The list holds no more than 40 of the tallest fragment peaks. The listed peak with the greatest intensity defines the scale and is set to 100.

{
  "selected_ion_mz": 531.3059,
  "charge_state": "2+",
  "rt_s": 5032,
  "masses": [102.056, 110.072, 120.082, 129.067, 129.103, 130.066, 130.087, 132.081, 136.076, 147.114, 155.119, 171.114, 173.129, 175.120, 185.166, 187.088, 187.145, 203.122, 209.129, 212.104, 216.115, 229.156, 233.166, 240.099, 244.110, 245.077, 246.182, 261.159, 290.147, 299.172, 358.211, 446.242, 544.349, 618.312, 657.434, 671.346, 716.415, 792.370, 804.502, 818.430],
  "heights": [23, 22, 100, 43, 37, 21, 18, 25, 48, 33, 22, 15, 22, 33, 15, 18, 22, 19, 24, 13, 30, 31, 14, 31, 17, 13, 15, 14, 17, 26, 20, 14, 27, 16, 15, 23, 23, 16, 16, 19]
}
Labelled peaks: 147.114 (y1), 246.182 (y2), 544.349 (y5), 657.434 (y6), 804.502 (y7), 129.103 (y1-H2O), 130.087 (y1-NH3), 229.156 (y2-NH3), 240.099 (b2-H2O), 102.056 (a1), 299.172 (int. INA), 446.242 (int. FINA), 120.082 (immonium F)
Ranking:
1. EQFINALVK: very strong
Share of listed intensity explained: 40%
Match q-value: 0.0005
Taxon: Candida albicans
Order not shown by the fragments: E1-Q2, N5-L7

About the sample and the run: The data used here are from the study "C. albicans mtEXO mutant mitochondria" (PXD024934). Sample source (organism): Candida albicans. Experimental condition: material: isolated mitochondria; extract: FASP trypsin digest. The digestion used trypsin. The mass spectrometer used was LTQ Orbitrap Elite, with HCD as the fragmentation method.